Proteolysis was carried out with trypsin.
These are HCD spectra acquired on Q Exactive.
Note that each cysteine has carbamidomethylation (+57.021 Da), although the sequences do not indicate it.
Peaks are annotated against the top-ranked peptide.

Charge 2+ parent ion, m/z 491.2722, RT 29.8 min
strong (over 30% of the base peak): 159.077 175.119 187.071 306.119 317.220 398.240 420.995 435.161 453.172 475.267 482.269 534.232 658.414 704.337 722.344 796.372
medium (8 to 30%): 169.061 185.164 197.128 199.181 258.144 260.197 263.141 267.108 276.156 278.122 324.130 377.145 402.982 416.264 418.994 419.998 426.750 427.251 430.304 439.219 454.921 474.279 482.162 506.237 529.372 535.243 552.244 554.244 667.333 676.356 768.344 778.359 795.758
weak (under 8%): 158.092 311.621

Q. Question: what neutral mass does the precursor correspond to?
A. A neutral mass of 980.530 Da follows from (m/z − 1.00728) × 2.

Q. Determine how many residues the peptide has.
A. 9 residues in total.

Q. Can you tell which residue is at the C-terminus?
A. K = lysine.

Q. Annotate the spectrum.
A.
- y2 +IK, 260.197
- y3 +G, 317.220
- y4 +I, 430.304
- y5 +V, 529.372
- y6 +E, 658.414
- y7 2+ +H, 398.240
- y8 2+ +G, 426.750
- b2 +EG, 187.071
- b3 +H, 324.130
- b4 +E, 453.172
- b5 +V, 552.244
- b7 +IG, 722.344
- b2-H2O, 169.061
- b3-H2O, 306.119
- b4-H2O, 435.161
- b5-H2O, 534.232
- b7-H2O, 704.337
- a2, 159.077
- prec-H2O 2+, 482.269
- int. HE, 267.108
- y8 2+ isotope, 427.251

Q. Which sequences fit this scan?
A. EGHEVIGIK
How sure: 0.99

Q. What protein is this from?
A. ATP-dependent 6-phosphofructokinase (pfkA, O67605), residues 29 to 37.